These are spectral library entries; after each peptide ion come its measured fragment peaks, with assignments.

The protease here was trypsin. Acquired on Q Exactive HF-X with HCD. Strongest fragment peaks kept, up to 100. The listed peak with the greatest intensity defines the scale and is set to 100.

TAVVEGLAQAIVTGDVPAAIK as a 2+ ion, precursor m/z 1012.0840
120.083	8	?
129.104	7	y(1)-H2O
136.078	15	?
143.120	16	internal AV-CO
147.115	11	y(1)
171.115	18	internal AV
173.094	17	b(2)
185.130	7	internal LA
199.110	18	?
227.106	54	?
229.122	6	internal VE
240.100	9	?
240.137	9	internal PAA
244.169	37	a(3)
258.112	16	?
260.200	11	y(2)
272.164	47	b(3)
284.201	9	internal AIV
286.142	6	internal VEG
298.179	7	?
300.941	6	?
325.227	6	?
326.175	29	?
328.192	6	internal VVE
331.238	9	y(3)
338.187	6	?
343.238	9	a(4)
353.225	11	b(4)-H2O
371.236	18	b(4)
374.175	11	?
383.195	7	internal DVPA
397.212	23	?
399.229	8	internal AVVE
401.208	10	?
403.166	19	?
421.178	6	?
458.230	7	?
473.245	10	?
474.200	14	?
482.265	7	b(5)-H2O
499.330	100	y(5)
500.271	7	?
500.346	11	?
524.289	14	?
539.291	10	b(6)-H2O
553.303	8	?
557.299	16	b(6)
560.283	7	?
569.337	6	y(12)-NH3++
571.316	15	?
575.330	8	?
588.274	9	?
598.405	28	y(6)
604.284	6	?
611.281	8	?
624.343	10	?
642.372	13	?
652.378	13	b(7)-H2O
670.387	20	b(7)
687.330	15	?
689.324	6	?
713.429	9	y(7)
723.418	11	b(8)-H2O
724.407	6	?
739.347	9	?
741.428	19	b(8)
770.453	34	y(8)
786.392	10	?
802.356	8	?
852.435	6	?
869.487	12	b(9)
871.499	44	y(9)
901.421	9	?
909.453	34	?
922.513	8	b(10)-H2O
940.522	31	b(10)
970.569	52	y(10)
1008.527	12	?
1030.512	12	?
1047.567	29	?
1053.608	9	b(11)
1080.552	9	?
1083.654	41	y(11)
1087.056	10	?
1121.609	8	?
1128.583	15	?
1137.589	18	?
1154.692	43	y(12)
1162.598	17	?
1236.638	11	?
1250.634	10	?
1261.670	15	?
1265.724	12	y(13)-NH3
1282.754	28	y(13)
1353.788	40	y(14)
1383.710	11	?
1523.896	17	y(16)
1530.783	7	?
1531.775	9	?
1652.940	9	y(17)
Conf.: very high